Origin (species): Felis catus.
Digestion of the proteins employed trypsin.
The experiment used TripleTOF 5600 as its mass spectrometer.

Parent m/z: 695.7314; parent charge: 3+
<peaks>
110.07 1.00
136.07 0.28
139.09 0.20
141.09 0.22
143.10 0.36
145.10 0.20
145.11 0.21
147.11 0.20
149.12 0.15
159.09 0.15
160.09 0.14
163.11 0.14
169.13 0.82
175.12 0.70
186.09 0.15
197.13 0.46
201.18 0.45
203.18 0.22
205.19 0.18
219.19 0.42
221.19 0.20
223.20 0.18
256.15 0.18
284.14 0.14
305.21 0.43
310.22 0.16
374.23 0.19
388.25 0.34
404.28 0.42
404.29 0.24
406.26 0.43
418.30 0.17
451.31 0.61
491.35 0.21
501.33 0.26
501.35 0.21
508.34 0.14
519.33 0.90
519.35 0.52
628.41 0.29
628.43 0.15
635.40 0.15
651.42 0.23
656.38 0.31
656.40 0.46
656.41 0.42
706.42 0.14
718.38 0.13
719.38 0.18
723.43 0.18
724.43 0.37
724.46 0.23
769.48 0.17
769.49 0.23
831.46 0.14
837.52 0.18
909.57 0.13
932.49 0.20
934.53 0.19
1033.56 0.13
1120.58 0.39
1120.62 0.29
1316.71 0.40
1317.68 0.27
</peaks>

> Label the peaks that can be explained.
110.07: H immonium, 175.12: y(1), 305.21: intact tag, 406.26: b(1), 491.35: a(2), 501.33: b(2)-H2O, 519.35: b(2), 628.41: a(3), 656.40: b(3), 718.38: y(6), 769.48: b(4), 831.46: y(7), 1033.56: y(9), 1120.58: y(10), 1316.71: y(12)

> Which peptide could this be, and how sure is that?
[+304.2054]-TLHLPVSTTLSEVLDR
Confidence in the match: 0.99

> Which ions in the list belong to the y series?
y1, y6, y7, y9, y10 and y12.

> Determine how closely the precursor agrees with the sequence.
The calculated m/z equals 695.7334; accordingly, the error equals -2.9 ppm.

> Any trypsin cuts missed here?
Zero.